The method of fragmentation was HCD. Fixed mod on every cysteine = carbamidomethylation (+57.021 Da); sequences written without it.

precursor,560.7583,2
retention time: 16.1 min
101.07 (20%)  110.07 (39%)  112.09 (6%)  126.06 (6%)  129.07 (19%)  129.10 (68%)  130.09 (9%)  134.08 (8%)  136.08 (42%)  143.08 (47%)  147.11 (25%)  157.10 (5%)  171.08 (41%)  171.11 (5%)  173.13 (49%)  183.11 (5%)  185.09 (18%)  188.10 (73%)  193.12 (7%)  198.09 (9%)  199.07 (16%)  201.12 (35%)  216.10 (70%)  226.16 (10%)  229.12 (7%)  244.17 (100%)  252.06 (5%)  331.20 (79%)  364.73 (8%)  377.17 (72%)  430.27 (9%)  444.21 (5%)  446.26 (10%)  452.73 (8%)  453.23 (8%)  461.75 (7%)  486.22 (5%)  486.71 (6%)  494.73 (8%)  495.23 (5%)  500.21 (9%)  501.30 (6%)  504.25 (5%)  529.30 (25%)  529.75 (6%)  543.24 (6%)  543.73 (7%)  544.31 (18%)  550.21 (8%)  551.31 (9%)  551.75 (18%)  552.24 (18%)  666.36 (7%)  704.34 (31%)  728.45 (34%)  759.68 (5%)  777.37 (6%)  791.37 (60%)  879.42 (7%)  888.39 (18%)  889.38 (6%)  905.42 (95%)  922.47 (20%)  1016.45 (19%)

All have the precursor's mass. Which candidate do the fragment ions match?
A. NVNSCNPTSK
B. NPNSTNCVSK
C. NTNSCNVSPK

C. Tally of matched b and y ions: 1 for A, 1 for B and 9 for C.

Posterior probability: 99%
Ion assignments: 147.11 is y(1), 244.17 is y(2), 331.20 is y(3), 430.27 is y(4), 544.31 is y(5), 704.34 is y(6), 791.37 is y(7), 905.42 is y(8), 216.10 is b(2), 129.10 is y(1)-H2O, 130.09 is y(1)-NH3, 226.16 is y(2)-H2O, 888.39 is y(8)-NH3, 444.21 is y(8)-H2O++, 494.73 is y(9)-H2O++, 198.09 is b(2)-H2O, 199.07 is b(2)-NH3, 188.10 is a(2), 551.75 is p-H2O++, 552.24 is p-NH3++, 157.10 is internal SP-CO, 185.09 is internal SP